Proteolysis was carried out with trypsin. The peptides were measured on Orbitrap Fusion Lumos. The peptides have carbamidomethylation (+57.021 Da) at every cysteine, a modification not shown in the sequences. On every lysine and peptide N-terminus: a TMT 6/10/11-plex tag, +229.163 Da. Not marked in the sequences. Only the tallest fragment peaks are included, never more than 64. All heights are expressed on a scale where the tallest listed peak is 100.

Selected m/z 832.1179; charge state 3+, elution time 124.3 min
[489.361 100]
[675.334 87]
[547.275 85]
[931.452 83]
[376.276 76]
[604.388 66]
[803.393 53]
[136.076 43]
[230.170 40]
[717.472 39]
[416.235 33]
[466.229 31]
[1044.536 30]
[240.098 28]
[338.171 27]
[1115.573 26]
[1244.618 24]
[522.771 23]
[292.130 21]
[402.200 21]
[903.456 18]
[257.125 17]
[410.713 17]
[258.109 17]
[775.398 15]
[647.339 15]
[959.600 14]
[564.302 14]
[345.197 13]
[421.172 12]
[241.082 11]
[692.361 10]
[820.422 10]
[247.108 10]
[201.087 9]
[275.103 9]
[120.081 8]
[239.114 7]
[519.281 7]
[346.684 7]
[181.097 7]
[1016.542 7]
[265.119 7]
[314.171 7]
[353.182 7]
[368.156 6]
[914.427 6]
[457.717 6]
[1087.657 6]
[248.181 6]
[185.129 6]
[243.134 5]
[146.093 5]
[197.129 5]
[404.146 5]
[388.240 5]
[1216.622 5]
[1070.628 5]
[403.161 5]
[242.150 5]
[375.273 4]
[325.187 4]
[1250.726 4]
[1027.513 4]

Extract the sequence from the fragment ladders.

Precursor (3+) at m/z 832.1179: neutral mass 2493.332 Da.

Here is the y series, read from the C-terminus and starting from water plus a proton (19.018):
y1 376.276: +357.258 = K(+229.16)
y2 489.361: +113.085 = L/I
y3 604.388: +115.027 = D
y4 717.472: +113.084 = L/I
y6 959.600: +242.128 = a gap (could be E + L/I, in either order)
y7 1087.657: +128.057 = Q
y8 1250.726: +163.069 = Y
Gap from the last y ion to MH+: 1243.61 = residues left unassigned

Series: b; read from: N-terminus; start: a proton (1.007):
b1 345.197: +344.190 = D with the terminal +229.16
b2 416.235: +71.038 = A
b3 547.275: +131.040 = M
b4 675.334: +128.059 = Q
b5 803.393: +128.059 = Q
b6 931.452: +128.059 = Q
b7 1044.536: +113.084 = L/I
b8 1115.573: +71.037 = A
b9 1244.618: +129.045 = E

These singly charged ions give only part of the sequence: DAMQQQLAEYQ[gap 242.128]LDLK. Any L could be I.

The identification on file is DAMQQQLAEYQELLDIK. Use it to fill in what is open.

242.128: EL, 242.127 by calculation
The peptide's calculated mass is 2493.319 Da.

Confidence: secure
Peak annotations: 489.361 is y2, 675.334 is b4, 547.275 is b3, 931.452 is b6, 376.276 is y1, 604.388 is y3, 803.393 is b5, 136.076 is Y immonium, 230.170 is tag ion, 717.472 is y4, 416.235 is b2, 1044.536 is b7, 240.098 is internal-QE-H2O, 1115.573 is b8, 1244.618 is b9, 292.130 is internal-YQ, 903.456 is a6, 257.125 is internal-QQ, 258.109 is internal-QE, 775.398 is a5, 647.339 is a4, 959.600 is y6, 345.197 is b1, 421.172 is internal-EYQ, 201.087 is internal-AE, 519.281 is a3, 1016.542 is a7, 314.171 is internal-LAE, 914.427 is b6-NH3, 1087.657 is y7, 185.129 is internal-LA, 243.134 is internal-EL, 388.240 is a2, 1216.622 is a9, 1070.628 is y7-NH3, 403.161 is internal-EYQ-H2O, 242.150 is internal-QL, 1250.726 is y8, 1027.513 is b7-NH3